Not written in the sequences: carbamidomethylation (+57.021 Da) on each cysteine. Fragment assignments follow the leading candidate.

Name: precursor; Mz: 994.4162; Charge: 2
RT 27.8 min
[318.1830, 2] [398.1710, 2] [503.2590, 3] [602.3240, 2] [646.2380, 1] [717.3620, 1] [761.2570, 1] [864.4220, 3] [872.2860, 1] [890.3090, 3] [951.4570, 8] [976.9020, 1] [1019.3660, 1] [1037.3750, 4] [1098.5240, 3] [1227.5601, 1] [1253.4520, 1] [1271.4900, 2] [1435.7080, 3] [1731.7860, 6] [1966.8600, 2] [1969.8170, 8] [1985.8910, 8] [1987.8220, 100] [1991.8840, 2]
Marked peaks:
- 318.1830: y3
- 398.1710: b5-H2O
- 503.2590: y5
- 602.3240: y6
- 646.2380: b7
- 717.3620: y7
- 761.2570: b8
- 864.4220: y8
- 872.2860: b9-H2O
- 890.3090: b9
- 951.4570: y9
- 1019.3660: b10-H2O
- 1037.3750: b10
- 1098.5240: y10
- 1227.5601: y11
- 1253.4520: b12-H2O
- 1271.4900: b12
- 1987.8220: precursor
Leading candidate: AADSADDDEFSFDVNAGNK, 99%
Modified residues: none
Calculated mass: 1986.8079 Da
Explained intensity: 83%
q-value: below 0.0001
Observed mass: 1986.818 Da
Stretches of unproven order: A1-D7, N15-A16, G17-K19

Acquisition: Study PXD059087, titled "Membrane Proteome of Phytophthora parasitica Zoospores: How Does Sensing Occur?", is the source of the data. Species sampled: Phytophthora nicotianae. Sample conditions: material: zoospore flagella membrane fraction; time: zoospore stage; medium: V8 liquid medium, then 2% water agar for 7 days, zoospores released in water; extract: membrane-enriched (Mem-PER), SDS-PAGE gel band in-gel tryptic digest. The digest was prepared with trypsin. The peptides were measured on timsTOF Pro.